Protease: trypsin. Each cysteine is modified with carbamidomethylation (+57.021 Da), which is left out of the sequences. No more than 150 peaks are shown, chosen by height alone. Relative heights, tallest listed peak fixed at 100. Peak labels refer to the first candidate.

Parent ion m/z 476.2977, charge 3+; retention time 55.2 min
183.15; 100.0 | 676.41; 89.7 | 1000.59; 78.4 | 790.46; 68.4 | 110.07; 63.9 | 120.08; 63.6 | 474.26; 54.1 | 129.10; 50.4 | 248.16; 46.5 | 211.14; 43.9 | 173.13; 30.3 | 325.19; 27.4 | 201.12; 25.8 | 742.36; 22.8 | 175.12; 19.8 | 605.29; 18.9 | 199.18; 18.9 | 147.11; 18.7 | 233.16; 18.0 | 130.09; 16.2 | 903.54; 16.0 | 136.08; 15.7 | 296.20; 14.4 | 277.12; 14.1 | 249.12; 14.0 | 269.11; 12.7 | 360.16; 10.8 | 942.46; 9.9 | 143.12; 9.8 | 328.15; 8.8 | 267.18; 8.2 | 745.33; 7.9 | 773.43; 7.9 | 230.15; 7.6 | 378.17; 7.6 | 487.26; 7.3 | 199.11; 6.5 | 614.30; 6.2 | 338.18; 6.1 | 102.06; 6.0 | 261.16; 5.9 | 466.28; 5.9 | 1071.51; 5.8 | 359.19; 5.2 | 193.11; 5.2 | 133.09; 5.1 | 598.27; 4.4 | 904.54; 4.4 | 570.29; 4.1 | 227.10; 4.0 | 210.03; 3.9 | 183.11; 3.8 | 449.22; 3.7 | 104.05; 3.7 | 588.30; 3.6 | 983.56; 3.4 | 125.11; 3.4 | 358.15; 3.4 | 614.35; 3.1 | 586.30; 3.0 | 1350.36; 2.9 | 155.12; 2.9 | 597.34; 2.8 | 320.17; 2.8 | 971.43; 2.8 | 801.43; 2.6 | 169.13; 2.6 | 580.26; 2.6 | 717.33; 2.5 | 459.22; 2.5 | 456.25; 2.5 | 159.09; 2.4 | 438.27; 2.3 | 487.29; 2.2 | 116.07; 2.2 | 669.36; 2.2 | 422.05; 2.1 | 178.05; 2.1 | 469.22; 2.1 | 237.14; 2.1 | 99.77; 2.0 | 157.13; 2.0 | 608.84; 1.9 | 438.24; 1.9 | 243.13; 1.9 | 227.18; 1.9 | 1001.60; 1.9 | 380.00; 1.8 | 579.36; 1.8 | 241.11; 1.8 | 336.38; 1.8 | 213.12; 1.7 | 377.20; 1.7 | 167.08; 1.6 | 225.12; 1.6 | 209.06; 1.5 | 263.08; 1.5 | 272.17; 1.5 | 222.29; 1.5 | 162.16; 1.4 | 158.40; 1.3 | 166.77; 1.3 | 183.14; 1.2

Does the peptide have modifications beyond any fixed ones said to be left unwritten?
No, none to report.

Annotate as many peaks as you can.
Imm-Y = 136.08, a2 = 173.13, y1 = 175.12, b2-H2O = 183.11, b2 = 201.12, b3-H2O = 296.20, internal PLN = 325.19, internal IPLN = 438.27, y3 = 466.28, y4 = 579.36, y5 = 676.41, y6-NH3 = 773.43, y6 = 790.46, y7 = 903.54, y7 M+1 = 904.54, y8-NH3 = 983.56, y8 = 1000.59, y8 M+1 = 1001.60

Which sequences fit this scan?
LSIIPLNPIYKR (prob. 95%)